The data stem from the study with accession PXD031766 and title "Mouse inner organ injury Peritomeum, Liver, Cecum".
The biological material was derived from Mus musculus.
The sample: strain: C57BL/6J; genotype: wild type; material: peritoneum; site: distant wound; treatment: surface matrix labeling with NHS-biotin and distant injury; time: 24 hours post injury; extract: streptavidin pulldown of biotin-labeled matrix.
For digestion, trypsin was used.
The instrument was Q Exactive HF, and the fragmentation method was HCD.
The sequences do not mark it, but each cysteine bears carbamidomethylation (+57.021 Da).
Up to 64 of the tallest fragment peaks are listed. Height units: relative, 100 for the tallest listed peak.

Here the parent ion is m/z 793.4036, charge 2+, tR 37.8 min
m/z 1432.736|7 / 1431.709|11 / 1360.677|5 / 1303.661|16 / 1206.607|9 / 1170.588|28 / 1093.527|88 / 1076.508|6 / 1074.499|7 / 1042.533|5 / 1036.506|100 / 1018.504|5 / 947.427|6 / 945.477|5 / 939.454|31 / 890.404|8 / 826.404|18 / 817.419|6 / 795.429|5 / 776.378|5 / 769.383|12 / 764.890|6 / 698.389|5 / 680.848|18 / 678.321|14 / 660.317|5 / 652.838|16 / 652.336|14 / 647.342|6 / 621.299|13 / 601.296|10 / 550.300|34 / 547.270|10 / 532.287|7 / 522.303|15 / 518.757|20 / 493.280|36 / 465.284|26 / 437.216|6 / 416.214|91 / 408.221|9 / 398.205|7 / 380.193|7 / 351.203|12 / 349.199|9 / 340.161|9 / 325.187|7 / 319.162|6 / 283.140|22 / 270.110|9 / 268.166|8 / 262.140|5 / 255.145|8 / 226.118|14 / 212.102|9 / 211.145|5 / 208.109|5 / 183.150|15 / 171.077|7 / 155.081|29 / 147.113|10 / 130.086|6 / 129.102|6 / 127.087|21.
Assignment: GPAGPIGPP(ox)GPAGQPGDK (probable, 90%)
Modified residues: oxidation on P9; Elemental formula: C69H108N20O23; Matched intensity: 87%; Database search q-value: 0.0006; Protein's organism: Mus musculus
Ion assignments:
m/z 1432.736|7 ? / 1431.709|11 y16 / 1360.677|5 y15 / 1303.661|16 y14 / 1206.607|9 y13 / 1170.588|28 b14 / 1093.527|88 y12 / 1076.508|6 y12-NH3 / 1074.499|7 ? / 1042.533|5 b13 / 1036.506|100 y11 / 1018.504|5 y11-H2O / 947.427|6 ? / 945.477|5 ? / 939.454|31 y10 / 890.404|8 ? / 826.404|18 y9 / 817.419|6 b10 / 795.429|5 ? / 776.378|5 ? / 769.383|12 y8 / 764.890|6 y17 2+ / 698.389|5 ? / 680.848|18 y15 2+ / 678.321|14 ? / 660.317|5 ? / 652.838|16 y14 2+ iso1 / 652.336|14 y14 2+ / 647.342|6 ? / 621.299|13 ? / 601.296|10 y6 / 550.300|34 b7 / 547.270|10 y12 2+ / 532.287|7 b7-H2O / 522.303|15 a7 / 518.757|20 y11 2+ / 493.280|36 b6 / 465.284|26 a6 / 437.216|6 ? / 416.214|91 y4 / 408.221|9 ? / 398.205|7 y4-H2O / 380.193|7 b5 / 351.203|12 ? / 349.199|9 ? / 340.161|9 internal-GQPG / 325.187|7 internal-GPIG / 319.162|6 y3 / 283.140|22 b4 / 270.110|9 internal-PGD / 268.166|8 internal-GPI / 262.140|5 y2 / 255.145|8 a4 / 226.118|14 b3 / 212.102|9 ? / 211.145|5 internal-PI / 208.109|5 b3-H2O / 183.150|15 internal-PI-CO / 171.077|7 internal-P(ox)G / 155.081|29 b2 / 147.113|10 y1 / 130.086|6 y1-NH3 / 129.102|6 y1-H2O / 127.087|21 a2.